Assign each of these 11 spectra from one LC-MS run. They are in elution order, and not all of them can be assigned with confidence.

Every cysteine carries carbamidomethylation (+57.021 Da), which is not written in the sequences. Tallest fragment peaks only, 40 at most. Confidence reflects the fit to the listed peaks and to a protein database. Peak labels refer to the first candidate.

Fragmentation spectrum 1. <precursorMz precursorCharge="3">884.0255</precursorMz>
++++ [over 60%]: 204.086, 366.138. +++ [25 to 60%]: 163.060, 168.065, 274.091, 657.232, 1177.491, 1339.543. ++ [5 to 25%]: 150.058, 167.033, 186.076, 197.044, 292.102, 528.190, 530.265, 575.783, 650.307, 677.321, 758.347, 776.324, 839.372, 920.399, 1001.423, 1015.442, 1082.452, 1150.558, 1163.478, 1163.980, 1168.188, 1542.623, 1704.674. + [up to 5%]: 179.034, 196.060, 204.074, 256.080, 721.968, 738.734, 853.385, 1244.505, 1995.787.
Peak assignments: -
Sequence: no reliable match

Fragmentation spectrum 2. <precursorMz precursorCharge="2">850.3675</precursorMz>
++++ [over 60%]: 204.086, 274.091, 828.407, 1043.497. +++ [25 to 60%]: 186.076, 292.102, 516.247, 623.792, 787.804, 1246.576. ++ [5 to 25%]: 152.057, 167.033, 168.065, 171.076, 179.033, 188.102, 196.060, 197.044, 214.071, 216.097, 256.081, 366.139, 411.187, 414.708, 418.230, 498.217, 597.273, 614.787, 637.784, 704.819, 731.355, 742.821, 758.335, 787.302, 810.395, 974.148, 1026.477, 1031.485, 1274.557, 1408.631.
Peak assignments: -
Sequence: no peptide assigned

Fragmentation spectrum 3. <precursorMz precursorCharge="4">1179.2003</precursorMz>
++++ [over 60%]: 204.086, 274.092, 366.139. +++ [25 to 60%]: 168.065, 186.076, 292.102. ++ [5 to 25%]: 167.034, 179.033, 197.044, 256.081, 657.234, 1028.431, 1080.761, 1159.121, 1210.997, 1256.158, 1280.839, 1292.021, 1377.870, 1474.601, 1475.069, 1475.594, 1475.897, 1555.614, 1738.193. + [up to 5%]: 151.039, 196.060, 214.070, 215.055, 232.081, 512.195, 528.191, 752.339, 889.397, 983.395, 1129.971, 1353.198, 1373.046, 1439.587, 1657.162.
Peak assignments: -
Sequence: no confident match

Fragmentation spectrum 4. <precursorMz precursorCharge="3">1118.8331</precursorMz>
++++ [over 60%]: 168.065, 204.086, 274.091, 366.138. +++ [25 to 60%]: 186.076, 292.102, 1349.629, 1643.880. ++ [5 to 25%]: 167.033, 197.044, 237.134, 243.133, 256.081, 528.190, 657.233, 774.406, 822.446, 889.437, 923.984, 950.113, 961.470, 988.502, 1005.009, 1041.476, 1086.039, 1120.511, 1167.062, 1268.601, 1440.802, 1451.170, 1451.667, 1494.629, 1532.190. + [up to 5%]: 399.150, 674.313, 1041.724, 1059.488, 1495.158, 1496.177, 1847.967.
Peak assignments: -
Sequence: not identified

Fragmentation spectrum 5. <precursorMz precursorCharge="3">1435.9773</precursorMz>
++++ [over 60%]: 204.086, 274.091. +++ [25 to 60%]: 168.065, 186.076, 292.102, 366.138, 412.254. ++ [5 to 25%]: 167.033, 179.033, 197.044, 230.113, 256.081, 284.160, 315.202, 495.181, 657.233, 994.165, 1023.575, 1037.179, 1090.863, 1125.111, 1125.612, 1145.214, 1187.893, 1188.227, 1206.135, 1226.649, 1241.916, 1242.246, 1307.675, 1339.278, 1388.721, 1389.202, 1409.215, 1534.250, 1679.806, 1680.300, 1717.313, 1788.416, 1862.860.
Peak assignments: -
Sequence: no reliable match

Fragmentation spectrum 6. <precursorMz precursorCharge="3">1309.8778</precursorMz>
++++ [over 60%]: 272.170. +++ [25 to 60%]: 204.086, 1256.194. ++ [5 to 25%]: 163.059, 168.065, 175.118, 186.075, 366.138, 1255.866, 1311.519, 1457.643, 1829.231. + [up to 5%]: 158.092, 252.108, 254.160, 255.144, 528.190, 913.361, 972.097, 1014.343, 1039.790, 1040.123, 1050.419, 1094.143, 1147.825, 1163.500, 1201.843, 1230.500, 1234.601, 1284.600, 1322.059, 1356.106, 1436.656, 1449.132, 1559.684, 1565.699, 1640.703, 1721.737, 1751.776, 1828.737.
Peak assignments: 175.12 (y1) | 272.17 (y2) | 1234.60 (y11) | 1436.66 (y13) | 1565.70 (y14) | 1751.78 (y15) | 252.11 (b2) | 158.09 (y1-NH3) | 254.16 (y2-H2O) | 255.14 (y2-NH3) | 168.07 (oxonium HexNAc-2H2O) | 186.08 (oxonium HexNAc-H2O) | 204.09 (oxonium HexNAc) | 366.14 (oxonium HexHexNAc) | 528.19 (oxonium Hex2HexNAc) | 972.10 (Y1+++) | 1039.79 (Y2+++) | 1147.83 (Y4+++) | 1201.84 (Y5+++) | 1356.11 (Y0++) | 1457.64 (Y1++) | 1040.12 (Y2+++ 13C)
Sequence: HNN(+1216.42)DTQHIWESDSNEFSVIADPR
Probability correct: 0.90
Close rivals: n/a

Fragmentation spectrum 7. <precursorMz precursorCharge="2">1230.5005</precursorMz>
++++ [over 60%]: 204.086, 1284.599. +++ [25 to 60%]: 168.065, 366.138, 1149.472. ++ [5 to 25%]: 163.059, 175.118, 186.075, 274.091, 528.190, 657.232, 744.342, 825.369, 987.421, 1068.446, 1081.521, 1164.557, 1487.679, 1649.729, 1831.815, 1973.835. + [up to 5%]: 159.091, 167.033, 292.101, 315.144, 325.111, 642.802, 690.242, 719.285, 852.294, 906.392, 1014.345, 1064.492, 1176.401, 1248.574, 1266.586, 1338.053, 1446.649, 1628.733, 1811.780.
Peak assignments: 175.12 (y1) | 315.14 (b2) | 168.07 (oxonium HexNAc-2H2O) | 186.08 (oxonium HexNAc-H2O) | 204.09 (oxonium HexNAc) | 366.14 (oxonium HexHexNAc) | 528.19 (oxonium Hex2HexNAc) | 642.80 (Y1++) | 744.34 (Y2++) | 825.37 (Y3++) | 906.39 (Y4++) | 987.42 (Y5++) | 1081.52 (Y0) | 1284.60 (Y1) | 1487.68 (Y2) | 1649.73 (Y3) | 1811.78 (Y4) | 1973.84 (Y5) | 159.09 (imm(W))
Sequence: WQMNFTVR carrying about 1378 Da of N-glycan of unsettled composition
Probability correct: 0.90
Close rivals: n/a

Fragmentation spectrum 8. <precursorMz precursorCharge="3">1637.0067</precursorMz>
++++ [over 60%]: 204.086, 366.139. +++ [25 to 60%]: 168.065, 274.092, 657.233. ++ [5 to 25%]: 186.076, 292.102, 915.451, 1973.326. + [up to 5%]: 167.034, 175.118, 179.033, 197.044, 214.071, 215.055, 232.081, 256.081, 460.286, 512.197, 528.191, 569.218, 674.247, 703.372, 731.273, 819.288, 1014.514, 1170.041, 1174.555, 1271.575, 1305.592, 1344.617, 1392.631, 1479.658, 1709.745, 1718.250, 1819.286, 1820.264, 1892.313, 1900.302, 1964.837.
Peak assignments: 175.12 (y1) | 460.29 (y4) | 703.37 (y6) | 915.45 (y8) | 1014.51 (y9) | 1174.56 (y10) | 1305.59 (y11) | 1392.63 (y12) | 1479.66 (y13) | 168.07 (oxonium HexNAc-2H2O) | 186.08 (oxonium HexNAc-H2O) | 204.09 (oxonium HexNAc) | 274.09 (oxonium NeuAc-H2O) | 292.10 (oxonium NeuAc) | 366.14 (oxonium HexHexNAc) | 528.19 (oxonium Hex2HexNAc) | 657.23 (oxonium HexHexNAcNeuAc) | 1170.04 (Y0++) | 1271.58 (Y1++)
Sequence: GLTFQQNASSMCVPDQDTAIR, glycosylated (about 2570 Da of glycan, composition uncertain)
Probability correct: 0.90
Close rivals: n/a

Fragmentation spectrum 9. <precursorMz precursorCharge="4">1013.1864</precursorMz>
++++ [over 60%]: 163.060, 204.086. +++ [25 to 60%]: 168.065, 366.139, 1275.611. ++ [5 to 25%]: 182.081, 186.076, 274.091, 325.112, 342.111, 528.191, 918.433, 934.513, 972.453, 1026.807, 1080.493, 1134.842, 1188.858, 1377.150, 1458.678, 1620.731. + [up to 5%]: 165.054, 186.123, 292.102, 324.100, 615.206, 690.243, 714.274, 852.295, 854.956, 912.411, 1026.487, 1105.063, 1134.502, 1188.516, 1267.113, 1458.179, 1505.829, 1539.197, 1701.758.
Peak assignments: -
Sequence: unknown

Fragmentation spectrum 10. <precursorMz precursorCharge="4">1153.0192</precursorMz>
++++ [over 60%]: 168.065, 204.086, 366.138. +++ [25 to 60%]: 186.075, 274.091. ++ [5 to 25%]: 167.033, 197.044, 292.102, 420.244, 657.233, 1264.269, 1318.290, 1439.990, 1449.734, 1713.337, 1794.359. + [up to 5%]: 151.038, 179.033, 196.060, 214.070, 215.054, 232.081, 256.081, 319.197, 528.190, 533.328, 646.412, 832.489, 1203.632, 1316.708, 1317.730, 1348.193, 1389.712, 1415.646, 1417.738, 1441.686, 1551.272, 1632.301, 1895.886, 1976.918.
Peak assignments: 319.20 (y3) | 420.24 (y4) | 533.33 (y5) | 646.41 (y6) | 832.49 (y7) | 1203.63 (y10) | 1316.71 (y11) | 168.07 (oxonium HexNAc-2H2O) | 186.08 (oxonium HexNAc-H2O) | 204.09 (oxonium HexNAc) | 274.09 (oxonium NeuAc-H2O) | 292.10 (oxonium NeuAc) | 366.14 (oxonium HexHexNAc) | 528.19 (oxonium Hex2HexNAc) | 657.23 (oxonium HexHexNAcNeuAc) | 1348.19 (Y0++) | 1449.73 (Y1++) | 1551.27 (Y2++) | 1632.30 (Y3++) | 1713.34 (Y4++) | 1794.36 (Y5++)
Sequence: M(+15.99)VSHHN(+1913.68)LTTGATLINEQWLLTTAK
Probability correct: 0.90
Close rivals: n/a

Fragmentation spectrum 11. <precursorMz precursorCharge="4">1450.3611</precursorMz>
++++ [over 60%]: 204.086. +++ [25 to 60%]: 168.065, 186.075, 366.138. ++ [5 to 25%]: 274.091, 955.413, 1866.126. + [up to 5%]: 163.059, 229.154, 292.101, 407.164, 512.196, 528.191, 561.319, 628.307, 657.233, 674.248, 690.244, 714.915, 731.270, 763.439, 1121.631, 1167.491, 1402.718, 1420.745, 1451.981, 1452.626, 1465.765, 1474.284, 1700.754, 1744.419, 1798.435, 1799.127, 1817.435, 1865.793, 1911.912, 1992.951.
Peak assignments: -
Sequence: unassigned

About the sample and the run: Protease used: trypsin. MS2 fragmentation method: HCD.